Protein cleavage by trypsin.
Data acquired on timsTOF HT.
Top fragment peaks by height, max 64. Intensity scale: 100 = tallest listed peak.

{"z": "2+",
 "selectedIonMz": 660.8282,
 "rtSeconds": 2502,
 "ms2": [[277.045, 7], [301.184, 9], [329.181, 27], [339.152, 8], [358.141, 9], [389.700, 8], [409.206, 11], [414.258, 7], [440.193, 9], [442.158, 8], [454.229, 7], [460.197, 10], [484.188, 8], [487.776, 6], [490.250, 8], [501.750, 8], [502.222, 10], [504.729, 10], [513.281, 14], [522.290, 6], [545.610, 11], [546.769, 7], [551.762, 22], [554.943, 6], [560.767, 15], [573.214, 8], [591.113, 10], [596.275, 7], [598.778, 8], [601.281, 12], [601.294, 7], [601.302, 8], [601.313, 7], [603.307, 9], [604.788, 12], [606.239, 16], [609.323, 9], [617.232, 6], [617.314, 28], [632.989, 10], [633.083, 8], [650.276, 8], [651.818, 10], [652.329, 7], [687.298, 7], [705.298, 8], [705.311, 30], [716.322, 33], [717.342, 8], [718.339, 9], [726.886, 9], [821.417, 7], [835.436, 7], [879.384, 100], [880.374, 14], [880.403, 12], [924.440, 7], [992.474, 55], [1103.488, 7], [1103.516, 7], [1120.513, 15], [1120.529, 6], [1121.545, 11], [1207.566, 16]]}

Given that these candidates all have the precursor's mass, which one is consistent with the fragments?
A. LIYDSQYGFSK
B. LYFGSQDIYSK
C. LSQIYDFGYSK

C - LSQIYDFGYSK. The matched b and y ions number 2 for A, 2 for B and 11 for C.

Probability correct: 0.99
Fragment assignments: 454.229 = y4, 601.294 = y5, 716.322 = y6, 879.384 = y7, 440.193 = y7++, 992.474 = y8, 1120.529 = y9, 560.767 = y9++, 1207.566 = y10, 329.181 = b3, 924.440 = b8, 1103.516 = y9-NH3, 551.762 = y9-H2O++, 301.184 = a3, 651.818 = parent-H2O++